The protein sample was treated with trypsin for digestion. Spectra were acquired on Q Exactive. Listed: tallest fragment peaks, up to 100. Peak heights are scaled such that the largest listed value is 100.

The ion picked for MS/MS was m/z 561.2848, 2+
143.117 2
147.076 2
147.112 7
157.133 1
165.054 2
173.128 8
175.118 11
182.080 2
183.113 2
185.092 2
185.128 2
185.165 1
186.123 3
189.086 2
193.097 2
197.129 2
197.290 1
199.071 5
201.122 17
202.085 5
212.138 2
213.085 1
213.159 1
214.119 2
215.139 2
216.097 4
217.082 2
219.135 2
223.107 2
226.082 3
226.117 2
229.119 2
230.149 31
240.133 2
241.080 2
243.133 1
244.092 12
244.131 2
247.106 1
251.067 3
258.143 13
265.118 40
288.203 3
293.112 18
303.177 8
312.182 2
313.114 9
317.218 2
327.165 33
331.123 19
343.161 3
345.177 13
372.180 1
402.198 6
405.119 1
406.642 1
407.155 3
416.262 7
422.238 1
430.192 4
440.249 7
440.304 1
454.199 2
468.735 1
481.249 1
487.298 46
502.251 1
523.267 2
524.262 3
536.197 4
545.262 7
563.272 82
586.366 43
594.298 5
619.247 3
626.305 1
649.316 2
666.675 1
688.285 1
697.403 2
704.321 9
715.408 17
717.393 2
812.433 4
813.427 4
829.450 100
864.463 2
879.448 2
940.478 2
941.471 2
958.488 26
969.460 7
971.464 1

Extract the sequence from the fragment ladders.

The precursor is at m/z 561.2848, its charge is 2+, and its neutral mass is 1120.555 Da.

y ladder, read from the C-terminal end, beginning with water plus a proton (19.018):
y1 147.076: +128.058 = Q
y2 303.177: +156.101 = R
y3 416.262: +113.085 = L/I
y4 487.298: +71.036 = A
y5 586.366: +99.068 = V
y6 715.408: +129.042 = E
y7 829.450: +114.042 = N
y8 958.488: +129.038 = E
Remaining mass between the last y ion and MH+: 163.07 = Y

b ladder, read from the N-terminal end, beginning with a proton (1.007):
b2 293.112: +292.105 = a gap that could be E + Y
b3 407.155: +114.043 = N
b4 536.197: +129.042 = E

The match is YENEVALRQ (calculated mass 1120.551 Da). These steps cannot tell L from I.

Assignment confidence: very high
Peak assignments:
147.076	y1
157.133	int. AL-CO
185.128	int. AL
201.122	int. EV-CO
216.097	int. EN-CO
226.082	int. EN-H2O
229.119	int. EV
244.092	int. EN
265.118	a2
293.112	b2
303.177	y2
343.161	int. NEV
407.155	b3
416.262	y3
487.298	y4
536.197	b4
586.366	y5
688.285	b6-H2O
697.403	y6-H2O
715.408	y6
829.450	y7
940.478	y8-H2O
941.471	y8-NH3
958.488	y8